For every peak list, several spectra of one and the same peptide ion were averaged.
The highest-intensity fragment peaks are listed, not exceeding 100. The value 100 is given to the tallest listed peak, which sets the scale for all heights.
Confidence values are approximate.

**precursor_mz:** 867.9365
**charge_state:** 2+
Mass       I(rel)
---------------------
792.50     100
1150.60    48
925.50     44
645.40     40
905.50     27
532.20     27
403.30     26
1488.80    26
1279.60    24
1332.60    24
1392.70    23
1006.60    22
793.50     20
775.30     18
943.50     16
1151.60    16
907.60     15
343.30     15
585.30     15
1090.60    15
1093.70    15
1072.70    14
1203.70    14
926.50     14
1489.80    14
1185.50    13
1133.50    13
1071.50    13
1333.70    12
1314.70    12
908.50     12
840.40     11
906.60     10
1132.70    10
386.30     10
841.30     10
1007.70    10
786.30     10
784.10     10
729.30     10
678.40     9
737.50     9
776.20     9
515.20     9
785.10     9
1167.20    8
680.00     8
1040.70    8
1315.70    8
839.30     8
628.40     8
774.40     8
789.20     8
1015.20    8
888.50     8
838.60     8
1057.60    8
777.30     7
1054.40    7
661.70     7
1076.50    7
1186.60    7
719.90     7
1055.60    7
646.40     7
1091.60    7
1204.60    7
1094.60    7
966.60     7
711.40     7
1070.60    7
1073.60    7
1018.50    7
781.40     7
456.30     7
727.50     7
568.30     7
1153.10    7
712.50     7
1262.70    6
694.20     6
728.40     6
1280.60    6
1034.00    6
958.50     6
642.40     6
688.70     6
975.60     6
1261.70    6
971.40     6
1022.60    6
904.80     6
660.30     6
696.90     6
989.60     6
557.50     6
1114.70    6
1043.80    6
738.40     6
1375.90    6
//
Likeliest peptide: NEVLEGSTIFLERNN (99%)
Modified residues: none
Theoretical neutral mass: 1733.8584 Da
Bonds covered: 11 of 14
Taxon: Schizosaccharomyces pombe
Order not fixed by the main ion series: N1-V3
Assignments: 792.50 -> y6; 1150.60 -> y10; 925.50 -> b9-H2O; 645.40 -> y5; 905.50 -> y7; 532.20 -> y4; 403.30 -> y3; 1488.80 -> b13; 1279.60 -> y11; 1332.60 -> b12; 1392.70 -> y12; 1006.60 -> y8; 793.50 -> y6 13C; 943.50 -> b9; 1151.60 -> y10 13C; 343.30 -> b3; 585.30 -> b5; 1090.60 -> b10; 1093.70 -> y9; 1203.70 -> b11; 1489.80 -> b13 13C; 1333.70 -> b12 13C; 1314.70 -> b12-H2O; 906.60 -> y7 13C; 386.30 -> y3-NH3; 1007.70 -> y8 13C; 729.30 -> b7; 515.20 -> y4-NH3; 628.40 -> y5-NH3; 774.40 -> y6-H2O; 888.50 -> y7-NH3; 1076.50 -> y9-NH3; 646.40 -> y5 13C; 1091.60 -> b10 13C; 1204.60 -> b11 13C; 1094.60 -> y9 13C; 711.40 -> b7-H2O; 456.30 -> b4; 568.30 -> b5-NH3; 1262.70 -> y11-NH3; 1280.60 -> y11 13C; 642.40 -> b6; 1261.70 -> y11-H2O; 696.90 -> y12^2; 989.60 -> y8-NH3

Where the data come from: Taxon: Schizosaccharomyces pombe. The data were collected using CID fragmentation. Fragments were measured at unit resolution, so match them within 0.5 m/z.